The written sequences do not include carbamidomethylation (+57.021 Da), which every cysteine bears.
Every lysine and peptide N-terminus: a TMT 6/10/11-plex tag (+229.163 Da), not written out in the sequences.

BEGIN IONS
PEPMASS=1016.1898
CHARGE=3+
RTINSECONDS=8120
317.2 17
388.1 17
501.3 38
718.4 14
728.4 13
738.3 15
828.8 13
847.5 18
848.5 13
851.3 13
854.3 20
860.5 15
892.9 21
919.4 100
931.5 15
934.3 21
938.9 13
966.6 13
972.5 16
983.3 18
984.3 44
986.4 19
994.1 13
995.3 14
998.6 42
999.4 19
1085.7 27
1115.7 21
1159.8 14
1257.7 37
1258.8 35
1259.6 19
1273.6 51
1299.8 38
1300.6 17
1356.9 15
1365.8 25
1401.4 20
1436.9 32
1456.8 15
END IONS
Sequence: MLQM[+15.9949]GIPVAISTDGSGSADNQNILAAAR, probability 0.70; else M[+15.9949]LQMGIPVAISTDGSGSADNQNILAAAR, probability 0.20
Protein match: Atrazine chlorohydrolase (PAPYR_8867, A0ABQ8U9P2) | Organism: Paratrimastix pyriformis | Precursor neutral mass: 3045.548 Da
Peak assignments for the first candidate:
317.2: y(3)
388.1: y(4)
501.3: y(5)
728.4: y(7)
1085.7: y(10)
966.6: y(20)^2+
919.4: b(6)
1115.7: b(8)
1299.8: b(10)
1273.6: b(23)^2+
1365.8: b(25)^2+
1401.4: b(26)^2+
1436.9: b(27)^2+
998.6: b(7)-H2O
972.5: b(18)-H2O^2+
1356.9: b(25)-H2O^2+
999.4: b(7)-H2O iso1

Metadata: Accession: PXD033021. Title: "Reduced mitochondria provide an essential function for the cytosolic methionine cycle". Sample organism: Paratrimastix pyriformis. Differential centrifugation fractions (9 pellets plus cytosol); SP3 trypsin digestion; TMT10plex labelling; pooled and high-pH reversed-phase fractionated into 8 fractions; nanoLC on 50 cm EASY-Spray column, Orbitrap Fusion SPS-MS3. enzyme=trypsin. MS/MS on Orbitrap Fusion, fragmentation by CID. Fragments were measured at unit resolution, so match them within 0.5 m/z.